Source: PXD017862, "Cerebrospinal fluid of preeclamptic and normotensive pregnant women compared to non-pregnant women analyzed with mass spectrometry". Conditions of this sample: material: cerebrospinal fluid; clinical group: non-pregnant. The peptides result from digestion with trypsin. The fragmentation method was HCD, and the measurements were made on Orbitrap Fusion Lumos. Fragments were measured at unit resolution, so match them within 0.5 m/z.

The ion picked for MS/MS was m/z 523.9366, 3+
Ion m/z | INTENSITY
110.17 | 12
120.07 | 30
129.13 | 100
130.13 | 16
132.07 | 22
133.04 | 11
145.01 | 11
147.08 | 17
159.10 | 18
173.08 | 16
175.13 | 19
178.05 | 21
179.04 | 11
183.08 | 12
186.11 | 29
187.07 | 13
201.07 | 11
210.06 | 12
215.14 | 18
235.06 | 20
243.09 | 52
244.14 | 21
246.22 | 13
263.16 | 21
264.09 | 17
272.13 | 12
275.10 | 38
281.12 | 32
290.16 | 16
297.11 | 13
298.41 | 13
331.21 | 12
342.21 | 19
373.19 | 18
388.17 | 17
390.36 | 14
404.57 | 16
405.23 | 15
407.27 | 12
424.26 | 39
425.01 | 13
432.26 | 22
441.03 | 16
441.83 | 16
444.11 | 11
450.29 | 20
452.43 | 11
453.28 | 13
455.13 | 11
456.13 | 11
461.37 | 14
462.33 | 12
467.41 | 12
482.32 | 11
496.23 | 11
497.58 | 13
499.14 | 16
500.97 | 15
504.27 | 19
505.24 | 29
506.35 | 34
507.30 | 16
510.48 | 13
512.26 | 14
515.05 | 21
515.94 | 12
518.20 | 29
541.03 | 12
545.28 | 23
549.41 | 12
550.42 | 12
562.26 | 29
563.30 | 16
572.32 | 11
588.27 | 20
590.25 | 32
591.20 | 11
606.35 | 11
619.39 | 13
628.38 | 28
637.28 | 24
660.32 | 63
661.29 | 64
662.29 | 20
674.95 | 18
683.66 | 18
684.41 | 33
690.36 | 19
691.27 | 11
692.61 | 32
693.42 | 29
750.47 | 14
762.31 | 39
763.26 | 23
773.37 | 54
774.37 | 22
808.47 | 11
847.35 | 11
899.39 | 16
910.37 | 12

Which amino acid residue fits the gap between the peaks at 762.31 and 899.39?
A residue mass of 137.06, that of histidine (H), matches the observed gap of 137.08.

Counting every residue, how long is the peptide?
It contains 14 residues.

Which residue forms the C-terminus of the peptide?
The residue is arginine (R).

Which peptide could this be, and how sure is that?
GKEGWIHTVCINGR
Confidence: 99%

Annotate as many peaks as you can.
immonium H (110.17), immonium W (159.10), y(1) (175.13), b(2) (186.11), y(8)(2+) (450.29), y(5) (562.26), y(11)(2+) (628.38), y(6) (661.29), y(6) M+1 (662.29), y(12)(2+) (692.61), y(7) (762.31), y(7) M+1 (763.26), b(7) (808.47), y(8) (899.39)

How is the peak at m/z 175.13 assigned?
The ion y(1) gives the peak at m/z 175.13; it corresponds to the last residue (R), charge 1+.